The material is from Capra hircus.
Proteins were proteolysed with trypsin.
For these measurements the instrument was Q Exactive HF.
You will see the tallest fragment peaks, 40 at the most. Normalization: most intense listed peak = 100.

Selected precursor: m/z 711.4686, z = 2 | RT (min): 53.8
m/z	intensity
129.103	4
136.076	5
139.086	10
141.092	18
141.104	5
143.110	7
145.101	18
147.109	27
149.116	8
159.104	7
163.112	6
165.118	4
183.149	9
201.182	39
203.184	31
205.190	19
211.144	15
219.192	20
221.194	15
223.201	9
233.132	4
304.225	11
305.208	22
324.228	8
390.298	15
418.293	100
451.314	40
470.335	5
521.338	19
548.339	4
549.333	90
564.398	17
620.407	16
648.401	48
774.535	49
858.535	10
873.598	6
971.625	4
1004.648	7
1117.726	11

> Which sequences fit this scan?
[+304.2054]-LMVPLLK[+304.2054], 99%

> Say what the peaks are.
183.149: int PL-CO, 211.144: int PL, 305.208: cleaved tag, 324.228: int PLL, 390.298: a1, 418.293: b1, 451.314: y1, 521.338: a2, 549.333: b2, 564.398: y2, 620.407: a3, 648.401: b3, 774.535: y4, 858.535: b5, 873.598: y5, 971.625: b6, 1004.648: y6